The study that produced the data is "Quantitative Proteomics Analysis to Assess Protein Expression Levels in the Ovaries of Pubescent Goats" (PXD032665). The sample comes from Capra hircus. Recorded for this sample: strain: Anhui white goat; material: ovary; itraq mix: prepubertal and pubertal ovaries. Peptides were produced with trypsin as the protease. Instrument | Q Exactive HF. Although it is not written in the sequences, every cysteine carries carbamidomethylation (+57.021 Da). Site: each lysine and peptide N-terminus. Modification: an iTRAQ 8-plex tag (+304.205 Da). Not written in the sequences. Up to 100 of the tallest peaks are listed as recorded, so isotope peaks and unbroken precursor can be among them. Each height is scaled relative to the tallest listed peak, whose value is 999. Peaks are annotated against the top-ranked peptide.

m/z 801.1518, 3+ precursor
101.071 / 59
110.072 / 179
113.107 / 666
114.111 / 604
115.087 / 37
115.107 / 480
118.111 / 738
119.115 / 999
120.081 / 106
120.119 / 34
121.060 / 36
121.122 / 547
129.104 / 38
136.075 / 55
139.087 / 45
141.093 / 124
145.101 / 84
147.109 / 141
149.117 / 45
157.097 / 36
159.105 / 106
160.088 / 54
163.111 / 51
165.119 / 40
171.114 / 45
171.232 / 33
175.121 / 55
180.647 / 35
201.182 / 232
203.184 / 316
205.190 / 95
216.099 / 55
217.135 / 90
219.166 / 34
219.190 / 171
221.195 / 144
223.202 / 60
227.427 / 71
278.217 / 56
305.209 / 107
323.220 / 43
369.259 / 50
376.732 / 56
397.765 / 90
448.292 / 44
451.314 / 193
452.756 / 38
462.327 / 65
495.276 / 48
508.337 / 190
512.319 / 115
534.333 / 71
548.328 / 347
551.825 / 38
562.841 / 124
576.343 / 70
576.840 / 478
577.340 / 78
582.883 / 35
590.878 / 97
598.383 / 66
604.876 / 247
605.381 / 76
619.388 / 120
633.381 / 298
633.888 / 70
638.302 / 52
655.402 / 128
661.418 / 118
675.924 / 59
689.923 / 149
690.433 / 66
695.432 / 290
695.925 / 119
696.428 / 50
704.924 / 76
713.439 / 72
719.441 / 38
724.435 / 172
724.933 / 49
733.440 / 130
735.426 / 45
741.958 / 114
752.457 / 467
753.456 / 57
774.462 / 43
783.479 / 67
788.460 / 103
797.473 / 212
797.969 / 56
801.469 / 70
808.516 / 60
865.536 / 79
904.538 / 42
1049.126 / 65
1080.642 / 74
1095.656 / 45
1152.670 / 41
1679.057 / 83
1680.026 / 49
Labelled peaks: no assignments
Sequence: no peptide assigned
Observed mass: 2400.434 Da